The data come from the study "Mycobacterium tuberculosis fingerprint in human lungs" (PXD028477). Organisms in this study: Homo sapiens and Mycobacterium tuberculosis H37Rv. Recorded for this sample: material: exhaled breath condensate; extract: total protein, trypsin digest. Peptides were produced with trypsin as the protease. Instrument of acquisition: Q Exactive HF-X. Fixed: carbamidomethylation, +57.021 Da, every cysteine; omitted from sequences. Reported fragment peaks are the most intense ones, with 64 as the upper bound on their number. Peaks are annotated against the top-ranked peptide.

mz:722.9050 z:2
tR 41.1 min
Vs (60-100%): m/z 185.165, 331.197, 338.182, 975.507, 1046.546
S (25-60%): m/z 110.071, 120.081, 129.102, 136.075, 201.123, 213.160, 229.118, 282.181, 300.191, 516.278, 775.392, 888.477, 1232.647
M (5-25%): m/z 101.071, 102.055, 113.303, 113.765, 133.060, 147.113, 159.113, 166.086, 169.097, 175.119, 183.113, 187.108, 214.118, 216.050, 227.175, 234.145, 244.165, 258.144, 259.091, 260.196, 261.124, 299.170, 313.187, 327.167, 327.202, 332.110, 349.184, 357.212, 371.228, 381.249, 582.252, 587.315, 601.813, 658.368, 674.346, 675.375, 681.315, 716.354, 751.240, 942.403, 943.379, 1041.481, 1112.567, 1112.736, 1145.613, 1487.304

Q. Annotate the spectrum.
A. 101.071: immonium Q, 129.102: y1-H2O, 147.113: y1, 159.113: internal SV-CO, 169.097: internal SV-H2O, 183.113: internal LS-H2O, 185.165: a2, 187.108: internal SV, 201.123: internal LS, 213.160: b2, 234.145: y2, 258.144: internal SVA, 282.181: b3-H2O, 300.191: b3, 313.187: y3-H2O, 331.197: y3, 371.228: internal LSVA, 381.249: b4-H2O, 516.278: y5, 587.315: y6, 674.346: y7, 775.392: y8, 888.477: y9, 975.507: y10, 1046.546: y11, 1145.613: y12, 1232.647: y13

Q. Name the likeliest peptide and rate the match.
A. VLSVASLTSAGQPSK
Certainty: confident, 99%

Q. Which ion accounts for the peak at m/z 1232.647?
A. Ion y13 is the peak at m/z 1232.647: the last 13 residues (SVASLTSAGQPSK), charge 1+.

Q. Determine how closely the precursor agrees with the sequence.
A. We calculate m/z 722.9039, so the error is +1.5 ppm.

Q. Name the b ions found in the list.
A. b2 and b3.